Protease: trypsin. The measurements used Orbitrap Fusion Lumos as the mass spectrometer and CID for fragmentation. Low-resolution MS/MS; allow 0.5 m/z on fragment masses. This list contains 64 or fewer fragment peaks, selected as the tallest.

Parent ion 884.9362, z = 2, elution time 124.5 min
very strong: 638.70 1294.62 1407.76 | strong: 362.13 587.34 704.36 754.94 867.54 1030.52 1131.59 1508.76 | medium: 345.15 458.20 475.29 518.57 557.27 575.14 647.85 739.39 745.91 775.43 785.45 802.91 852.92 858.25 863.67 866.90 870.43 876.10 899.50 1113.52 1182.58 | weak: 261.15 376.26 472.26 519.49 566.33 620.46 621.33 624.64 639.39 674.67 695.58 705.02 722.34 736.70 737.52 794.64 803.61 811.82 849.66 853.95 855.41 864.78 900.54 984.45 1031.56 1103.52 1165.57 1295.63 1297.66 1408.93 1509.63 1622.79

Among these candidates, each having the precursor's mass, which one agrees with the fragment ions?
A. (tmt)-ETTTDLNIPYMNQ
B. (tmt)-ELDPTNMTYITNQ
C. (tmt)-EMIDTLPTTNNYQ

B, peptide (tmt)-ELDPTNMTYITNQ. Tally of matched b and y ions: 3 for A, 19 for B and 2 for C.

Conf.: 99%
Matched peaks: 261.15 = y2 | 345.15 = y3-NH3 | 362.13 = y3 | 458.20 = y4-NH3 | 472.26 = b2 | 475.29 = y4 | 587.34 = b3 | 621.33 = y5-NH3 | 722.34 = y6-NH3 | 739.39 = y6 | 785.45 = b5 | 870.43 = y7 | 876.10 = precursor-H2O++ | 899.50 = b6 | 900.54 = b6 isotope | 984.45 = y8 | 1030.52 = b7 | 1031.56 = b7 isotope | 1113.52 = b8-H2O | 1131.59 = b8 | 1165.57 = y10-NH3 | 1182.58 = y10 | 1294.62 = b9 | 1295.63 = b9 isotope | 1297.66 = y11 | 1407.76 = b10 | 1408.93 = b10 isotope | 1508.76 = b11 | 1509.63 = b11 isotope | 1622.79 = b12